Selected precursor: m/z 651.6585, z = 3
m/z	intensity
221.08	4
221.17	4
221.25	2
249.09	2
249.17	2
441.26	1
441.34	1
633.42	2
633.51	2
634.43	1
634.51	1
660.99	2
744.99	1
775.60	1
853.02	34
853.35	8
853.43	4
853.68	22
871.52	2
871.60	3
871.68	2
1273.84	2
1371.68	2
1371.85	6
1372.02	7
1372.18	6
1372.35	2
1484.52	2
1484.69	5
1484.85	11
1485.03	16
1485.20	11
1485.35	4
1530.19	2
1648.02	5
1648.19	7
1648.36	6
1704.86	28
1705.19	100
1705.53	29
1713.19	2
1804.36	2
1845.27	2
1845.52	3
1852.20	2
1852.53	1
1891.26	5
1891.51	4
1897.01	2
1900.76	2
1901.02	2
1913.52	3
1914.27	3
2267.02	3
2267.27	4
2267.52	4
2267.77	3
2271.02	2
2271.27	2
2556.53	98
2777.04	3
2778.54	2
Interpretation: TFGYISSVIESLDQEHK
P(correct): 90%
Other candidates: -
Monoisotopic mass: 1951.9527 Da | Share of listed intensity explained: 34% | Protein: Amidase family protein (TS59_0837, A0AAE2EI44) | Location: 257-273 | Measured neutral mass: 1951.954 Da | Order not shown by the fragments: S6-K17
Interpreted peaks: 221.17 -> a2, 853.02 -> y15^2, 1372.02 -> y12, 1485.03 -> y13, 1648.19 -> y14, 1705.19 -> y15, 1852.20 -> y16

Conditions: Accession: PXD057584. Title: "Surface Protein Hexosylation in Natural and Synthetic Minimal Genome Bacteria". Organisms in this study: Mycoplasmoides genitalium G37 and Mycoplasma mycoides subsp. capri str. GM12. The enzyme used for digestion was trypsin. Acquired on LTQ Orbitrap Velos Pro. Expect fragment mass errors of up to 0.5 m/z.